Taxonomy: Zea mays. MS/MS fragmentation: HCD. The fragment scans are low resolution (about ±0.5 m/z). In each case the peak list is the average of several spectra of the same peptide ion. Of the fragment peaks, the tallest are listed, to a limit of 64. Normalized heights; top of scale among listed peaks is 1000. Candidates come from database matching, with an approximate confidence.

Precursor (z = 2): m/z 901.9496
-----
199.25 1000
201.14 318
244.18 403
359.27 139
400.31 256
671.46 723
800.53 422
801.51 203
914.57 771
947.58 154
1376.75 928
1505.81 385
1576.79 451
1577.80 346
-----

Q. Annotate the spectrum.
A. [(199.25, "a2"), (244.18, "y2"), (400.31, "y3"), (671.46, "y6"), (800.53, "y7"), (801.51, "y7 isotope"), (914.57, "y8"), (1376.75, "y12"), (1505.81, "y13"), (1576.79, "y14"), (1577.80, "y14 isotope")]

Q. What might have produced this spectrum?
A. LLAEGEEFNEAEARPK
Confidence: very high

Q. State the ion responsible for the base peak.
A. The signal at m/z 199.25 is annotated a2: the first 2 residues (LL), charge 1+, minus CO.

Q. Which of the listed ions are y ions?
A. y2, y3, y6, y7, y8, y12, y13 and y14.

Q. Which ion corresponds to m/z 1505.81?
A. m/z 1505.81 corresponds to y13, i.e. the last 13 residues (EGEEFNEAEARPK), charge 1+.